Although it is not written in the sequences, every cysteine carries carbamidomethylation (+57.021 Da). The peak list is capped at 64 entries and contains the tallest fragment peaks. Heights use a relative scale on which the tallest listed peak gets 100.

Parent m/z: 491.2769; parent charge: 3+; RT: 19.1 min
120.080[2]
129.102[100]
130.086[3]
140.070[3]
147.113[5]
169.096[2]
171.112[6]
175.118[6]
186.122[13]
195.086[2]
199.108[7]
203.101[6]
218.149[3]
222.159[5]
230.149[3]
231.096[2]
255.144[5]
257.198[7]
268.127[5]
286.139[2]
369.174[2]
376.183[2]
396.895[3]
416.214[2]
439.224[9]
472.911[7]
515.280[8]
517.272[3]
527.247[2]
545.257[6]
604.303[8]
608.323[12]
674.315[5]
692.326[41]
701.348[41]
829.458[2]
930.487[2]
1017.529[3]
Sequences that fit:
#1 KKPTSTKPSSSAPR [near certain, 99%]
Modifications: none; Calculated monoisotopic mass: 1470.8154 Da; Precursor error: -4.5 ppm; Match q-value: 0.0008; From protein: Microtubule-associated protein 4 (Map4, Q5M7W5); Measured neutral mass: 1470.809 Da; Cleavage: one end was not made by the enzyme; Stretches of unproven order: P3-T4, S10-P13
Fragment ions: y1 = 175.12; y5 = 517.27; y6 = 604.30; y7 = 701.35; y8 = 829.46; y9 = 930.49; y10 = 1017.53; y12++ = 608.32; b2 = 257.20; b2++ = 129.10; y2-NH3 = 255.14; int AP = 169.10; int PT-CO = 171.11; int PT = 199.11; int TK = 230.15; int PTS-H2O = 268.13; int PTS = 286.14; int PTSTK = 515.28; int PSSSAP = 527.25

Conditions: Sample: Rattus norvegicus. The protease here was trypsin. Acquisition was done on Q Exactive.